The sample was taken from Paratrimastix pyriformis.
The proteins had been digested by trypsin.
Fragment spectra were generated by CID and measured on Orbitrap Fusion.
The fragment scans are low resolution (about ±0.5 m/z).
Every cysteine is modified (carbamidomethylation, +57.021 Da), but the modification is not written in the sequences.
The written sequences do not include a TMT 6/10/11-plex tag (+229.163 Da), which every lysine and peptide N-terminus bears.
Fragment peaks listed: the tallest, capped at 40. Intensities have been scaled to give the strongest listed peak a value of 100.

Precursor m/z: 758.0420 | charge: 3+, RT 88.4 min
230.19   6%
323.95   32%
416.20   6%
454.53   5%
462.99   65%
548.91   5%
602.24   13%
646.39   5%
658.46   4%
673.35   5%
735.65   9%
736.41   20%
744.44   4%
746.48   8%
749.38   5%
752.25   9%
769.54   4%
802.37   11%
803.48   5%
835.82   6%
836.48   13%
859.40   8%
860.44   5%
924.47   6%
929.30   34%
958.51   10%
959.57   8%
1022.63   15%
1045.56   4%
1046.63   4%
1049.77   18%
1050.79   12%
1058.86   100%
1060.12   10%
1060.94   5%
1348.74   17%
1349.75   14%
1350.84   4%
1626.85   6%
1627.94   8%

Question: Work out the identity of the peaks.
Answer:
323.95,y3++
416.20,b1
462.99,y5++
548.91,y7++
602.24,b3
646.39,y3
673.35,b4
735.65,y11++
744.44,y4-NH3
752.25,precursor-H2O+++
802.37,b5
803.48,b5 M+1
835.82,y13++
859.40,b6
860.44,b6 M+1
924.47,y5
929.30,y15++
958.51,b7
959.57,b7 M+1
1022.63,y6-NH3
1045.56,b8
1049.77,b15++
1348.74,b11
1349.75,b11 M+1
1626.85,b13

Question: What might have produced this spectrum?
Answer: WGEAEGVSMGDYDNKR (confident, 99%)

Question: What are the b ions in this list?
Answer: b1, b3, b4, b5, b6, b7, b8, b11, b13 and b15.

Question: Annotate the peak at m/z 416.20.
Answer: The annotation at m/z 416.20 is b1, which stands for the first residue (W), charge 1+.

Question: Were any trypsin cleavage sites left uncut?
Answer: The sequence shows 1: after K15.

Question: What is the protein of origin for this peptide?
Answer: Polymer-forming cytoskeletal family protein (PAPYR_5260, A0ABQ8UIC7), residues 92 to 107.